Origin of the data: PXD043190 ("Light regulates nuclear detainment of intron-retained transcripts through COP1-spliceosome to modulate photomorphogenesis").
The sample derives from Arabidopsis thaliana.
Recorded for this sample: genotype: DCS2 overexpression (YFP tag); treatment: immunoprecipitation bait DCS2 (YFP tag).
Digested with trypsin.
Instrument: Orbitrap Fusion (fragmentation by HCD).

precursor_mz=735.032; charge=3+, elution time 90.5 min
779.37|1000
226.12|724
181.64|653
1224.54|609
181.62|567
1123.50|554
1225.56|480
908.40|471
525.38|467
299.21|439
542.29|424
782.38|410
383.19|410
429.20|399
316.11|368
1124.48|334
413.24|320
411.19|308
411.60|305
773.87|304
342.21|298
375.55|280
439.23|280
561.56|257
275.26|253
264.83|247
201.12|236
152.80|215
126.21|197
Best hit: EADILVPQLTSQEGGPETYR (0.90)
Matched intensity: 40% | Bond coverage: 8 of 19 | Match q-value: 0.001 | Protein match: Probable pyridoxal 5'-phosphate synthase subunit PDX2 (PDX2, Q8LAD0) | Measured neutral mass: 2202.074 Da | Stretches of unproven order: E1-D3, V6-L9, S11-Q12, G14-E17, T18-R20
Ion assignments:
779.37|1000 [y7+]
226.12|724 [?]
181.64|653 [?]
1224.54|609 [y11+]
181.62|567 [?]
1123.50|554 [y10+]
1225.56|480 [?]
908.40|471 [y8+]
525.38|467 [?]
299.21|439 [?]
542.29|424 [b5+]
782.38|410 [?]
383.19|410 [?]
429.20|399 [b4+]
316.11|368 [b3+]
1124.48|334 [?]
413.24|320 [internal ADIL]
411.19|308 [b4-H2O+]
411.60|305 [?]
773.87|304 [?]
342.21|298 [?]
375.55|280 [?]
439.23|280 [y3+]
561.56|257 [?]
275.26|253 [?]
264.83|247 [?]
201.12|236 [?]
152.80|215 [?]
126.21|197 [?]